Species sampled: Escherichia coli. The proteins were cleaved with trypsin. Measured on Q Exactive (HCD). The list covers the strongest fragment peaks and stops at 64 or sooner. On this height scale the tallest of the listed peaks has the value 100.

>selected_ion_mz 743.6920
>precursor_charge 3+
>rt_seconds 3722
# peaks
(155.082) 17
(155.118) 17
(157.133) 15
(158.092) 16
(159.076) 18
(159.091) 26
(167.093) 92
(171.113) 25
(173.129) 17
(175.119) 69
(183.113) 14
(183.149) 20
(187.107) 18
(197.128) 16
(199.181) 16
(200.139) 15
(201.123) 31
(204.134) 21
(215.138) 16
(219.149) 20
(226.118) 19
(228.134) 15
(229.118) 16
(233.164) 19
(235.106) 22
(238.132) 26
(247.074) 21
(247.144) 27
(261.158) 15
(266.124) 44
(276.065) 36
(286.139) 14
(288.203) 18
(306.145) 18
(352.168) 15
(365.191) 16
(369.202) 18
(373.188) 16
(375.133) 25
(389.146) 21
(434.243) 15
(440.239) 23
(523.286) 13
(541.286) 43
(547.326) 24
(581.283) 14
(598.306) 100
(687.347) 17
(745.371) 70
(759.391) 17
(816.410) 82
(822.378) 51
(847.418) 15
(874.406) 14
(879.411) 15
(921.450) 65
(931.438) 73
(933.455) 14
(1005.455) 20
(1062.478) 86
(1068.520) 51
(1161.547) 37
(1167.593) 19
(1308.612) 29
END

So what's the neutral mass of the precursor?
2228.054 Da, from (m/z − 1.00728) × 3.

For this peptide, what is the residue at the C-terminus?
R, that is, arginine.

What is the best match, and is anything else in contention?
KYAALC[Carbamidomethyl]DVFVMDAFGTAH[Carbamidomethyl]R [90%]

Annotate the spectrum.
y1 at 175.119 | y2 at 369.202 | y3 at 440.239 | y4 at 541.286 | y5 at 598.306 | y6 at 745.371 | y6++ at 373.188 | y7 at 816.410 | y8 at 931.438 | y9 at 1062.478 | y10 at 1161.547 | y10++ at 581.283 | y11 at 1308.612 | b4 at 434.243 | b5 at 547.326 | b7 at 822.378 | b8 at 921.450 | b9 at 1068.520 | b10 at 1167.593 | y1-NH3 at 158.092 | y2-NH3 at 352.168 | int. GT at 159.076 | int. VF-CO at 219.149 | int. YA at 235.106 | int. AH[Carbamidomethyl]-CO at 238.132 | int. MD at 247.074 | int. VF at 247.144 | int. AH[Carbamidomethyl] at 266.124 | int. C[Carbamidomethyl]D at 276.065 | int. YAA at 306.145 | int. C[Carbamidomethyl]DV at 375.133 | int. LC[Carbamidomethyl]D at 389.146

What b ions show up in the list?
b4, b5, b7, b8, b9 and b10.

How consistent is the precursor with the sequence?
m/z calculated: 743.6908. Resulting error: +1.6 ppm.

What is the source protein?
Phosphoglycerate kinase (pgk, Q8XD03), residues 128 to 146.